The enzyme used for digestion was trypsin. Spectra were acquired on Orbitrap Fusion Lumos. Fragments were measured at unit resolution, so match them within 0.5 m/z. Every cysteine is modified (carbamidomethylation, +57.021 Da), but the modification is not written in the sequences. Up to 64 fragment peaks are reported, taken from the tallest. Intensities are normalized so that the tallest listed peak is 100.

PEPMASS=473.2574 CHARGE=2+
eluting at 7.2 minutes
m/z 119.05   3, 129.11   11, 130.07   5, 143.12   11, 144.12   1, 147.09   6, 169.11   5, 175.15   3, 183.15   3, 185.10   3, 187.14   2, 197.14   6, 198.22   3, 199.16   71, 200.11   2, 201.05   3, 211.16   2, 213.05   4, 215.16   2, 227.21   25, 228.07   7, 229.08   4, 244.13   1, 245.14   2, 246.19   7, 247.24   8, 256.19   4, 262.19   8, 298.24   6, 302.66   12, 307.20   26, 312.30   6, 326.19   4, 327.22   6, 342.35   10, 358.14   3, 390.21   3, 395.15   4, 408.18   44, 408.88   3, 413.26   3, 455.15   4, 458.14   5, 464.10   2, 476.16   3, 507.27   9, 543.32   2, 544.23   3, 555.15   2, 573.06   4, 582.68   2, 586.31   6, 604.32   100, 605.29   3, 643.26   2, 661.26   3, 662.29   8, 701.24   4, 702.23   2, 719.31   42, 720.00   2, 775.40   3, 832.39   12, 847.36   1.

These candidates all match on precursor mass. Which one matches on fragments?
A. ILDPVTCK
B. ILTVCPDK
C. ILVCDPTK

A: ILDPVTCK.

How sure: near certain, 99%
Annotation: [(147.09, "y1"), (307.20, "y2"), (408.18, "y3"), (507.27, "y4"), (604.32, "y5"), (302.66, "y5++"), (719.31, "y6"), (832.39, "y7"), (227.21, "b2"), (342.35, "b3"), (129.11, "y1-H2O"), (390.21, "y3-H2O"), (586.31, "y5-H2O"), (701.24, "y6-H2O"), (199.16, "a2"), (605.29, "y5 isotope")]